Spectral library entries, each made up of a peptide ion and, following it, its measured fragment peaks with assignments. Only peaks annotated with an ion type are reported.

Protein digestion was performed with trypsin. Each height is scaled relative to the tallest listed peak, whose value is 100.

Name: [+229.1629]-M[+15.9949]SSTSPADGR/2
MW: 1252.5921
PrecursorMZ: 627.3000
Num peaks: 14
112.086 7 Imm-R-NH3
158.091 7 y1-NH3
175.119 7 y1
230.171 4 whole tag
232.141 10 y2
595.301 100 parent-CH4SO 2+
602.296 2 y6
618.296 4 parent-H2O 2+
618.786 2 parent-NH3 2+
675.347 8 b5-CH4SO
790.368 12 y8
877.405 8 y9
958.464 12 b8-CH4SO
1022.460 5 b8
Confidence: 99%

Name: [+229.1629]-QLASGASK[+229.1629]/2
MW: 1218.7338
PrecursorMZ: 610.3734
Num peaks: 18
230.169 100 whole tag
330.233 29 a1
358.229 40 b1
376.272 12 y1
443.320 7 a2
463.303 10 y2
471.311 40 b2
534.344 12 y3
542.346 38 b3
591.364 19 y4
601.853 16 parent-NH3 2+
629.379 19 b4
678.398 44 y5
686.398 19 b5
749.433 49 y6
757.434 12 b6
844.471 13 b7
862.522 62 y7
Confidence: 99%

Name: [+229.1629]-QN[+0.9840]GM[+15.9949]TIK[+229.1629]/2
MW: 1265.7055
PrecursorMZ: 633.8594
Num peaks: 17
230.169 13 whole tag
330.232 2 a1
358.228 5 b1
376.274 3 y1
445.259 4 a2
473.254 19 b2
489.357 6 y2
502.281 3 a3
573.379 2 y3-NH3
590.406 3 y3
601.859 100 parent-CH4SO 2+
624.852 3 parent-H2O 2+
730.463 15 y5-CH4SO
794.461 7 y5
827.444 2 b6-CH4SO
845.491 6 y6-CH4SO
909.490 3 y6
Confidence: 99%